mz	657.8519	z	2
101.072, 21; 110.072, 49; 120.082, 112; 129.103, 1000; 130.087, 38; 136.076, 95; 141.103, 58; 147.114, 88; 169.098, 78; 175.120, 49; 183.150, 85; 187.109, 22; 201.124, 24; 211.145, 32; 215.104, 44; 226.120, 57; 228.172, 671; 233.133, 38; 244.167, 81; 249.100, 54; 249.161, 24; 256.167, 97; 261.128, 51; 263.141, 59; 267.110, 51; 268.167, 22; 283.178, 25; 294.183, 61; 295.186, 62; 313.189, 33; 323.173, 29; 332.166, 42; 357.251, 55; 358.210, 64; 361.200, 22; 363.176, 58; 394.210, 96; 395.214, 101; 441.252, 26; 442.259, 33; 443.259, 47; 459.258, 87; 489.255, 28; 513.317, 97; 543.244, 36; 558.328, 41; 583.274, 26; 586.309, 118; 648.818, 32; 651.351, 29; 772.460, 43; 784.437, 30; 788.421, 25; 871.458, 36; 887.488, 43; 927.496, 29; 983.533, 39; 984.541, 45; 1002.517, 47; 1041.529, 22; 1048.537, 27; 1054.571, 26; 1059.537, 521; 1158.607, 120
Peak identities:
* 147.114 = y_1 +K
* 244.167 = y_2 +P
* 358.210 = y_3 +N
* 459.258 = y_4 +T
* 558.328 = y_5 +V
* 772.460 = y_7 +LT
* 887.488 = y_8 +D
* 1002.517 = y_9 +D
* 1059.537 = y_10 +G
* 1158.607 = y_11 +V
* 256.167 = b_2 +[Carbamyl]-IV
* 313.189 = b_3 +G
* 543.244 = b_5 +DD
* 130.087 = y_1-NH3
* 441.252 = y_4-H2O
* 1041.529 = y_10-H2O
* 129.103 = a_1
* 228.172 = a_2
* 201.124 = internal TV
Suggested sequence: [Carbamyl]-IVGDDLTVTNPK
ID confidence: 99%
Mods: carbamylation on the N-terminus | Molecular formula: C56H95N15O21 | Theoretical neutral mass: 1313.6827 Da | Mass error: +5.0 ppm | Matched intensity: 58% | Bonds covered: 10 of 11

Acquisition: The specimen is from Homo sapiens. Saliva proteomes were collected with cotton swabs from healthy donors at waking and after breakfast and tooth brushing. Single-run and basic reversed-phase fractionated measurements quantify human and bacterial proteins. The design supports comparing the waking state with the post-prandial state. The sample: material: saliva; clinical group: healthy; fraction: 3. Fragment ions were generated by HCD.